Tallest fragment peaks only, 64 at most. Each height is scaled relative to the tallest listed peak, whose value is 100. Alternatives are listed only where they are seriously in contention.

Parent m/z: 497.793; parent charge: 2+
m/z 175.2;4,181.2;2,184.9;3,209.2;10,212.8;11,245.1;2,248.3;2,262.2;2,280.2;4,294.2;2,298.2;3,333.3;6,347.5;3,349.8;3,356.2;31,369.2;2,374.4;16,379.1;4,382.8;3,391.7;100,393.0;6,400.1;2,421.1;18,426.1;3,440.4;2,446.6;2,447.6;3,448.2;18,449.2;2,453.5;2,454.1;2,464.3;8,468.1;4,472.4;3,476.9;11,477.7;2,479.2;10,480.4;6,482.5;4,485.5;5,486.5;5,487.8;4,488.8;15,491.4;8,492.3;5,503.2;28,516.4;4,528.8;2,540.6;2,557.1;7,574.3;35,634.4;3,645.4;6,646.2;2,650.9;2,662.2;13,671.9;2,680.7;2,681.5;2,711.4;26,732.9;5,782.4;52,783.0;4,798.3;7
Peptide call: VIAHAGIASR 0.99
Modified residues: none | Theoretical neutral mass: 993.5720 Da | Intensity explained: 63% | Cleavages seen: 8 of 9 | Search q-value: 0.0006 | Protein match: Pseudouridine synthase (C8U37_10762, A0A2T5ILJ4) | Species: Trichococcus patagoniensis
Peak assignments:
* 175.2 = y1
* 262.2 = y2
* 333.3 = y3
* 356.2 = y7^2
* 391.7 = y8^2
* 421.1 = b4
* 448.2 = y9^2
* 464.3 = a5
* 488.8 = prec-18^2
* 503.2 = y5
* 574.3 = y6
* 662.2 = b7
* 711.4 = y7
* 782.4 = y8

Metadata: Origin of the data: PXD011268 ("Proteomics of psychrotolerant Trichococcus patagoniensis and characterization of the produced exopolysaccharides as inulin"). The analysed material came from Trichococcus patagoniensis. Protease for the digest: trypsin. The measurements used LTQ Orbitrap as the mass spectrometer and CID for fragmentation. Fragments were measured at unit resolution, so match them within 0.5 m/z.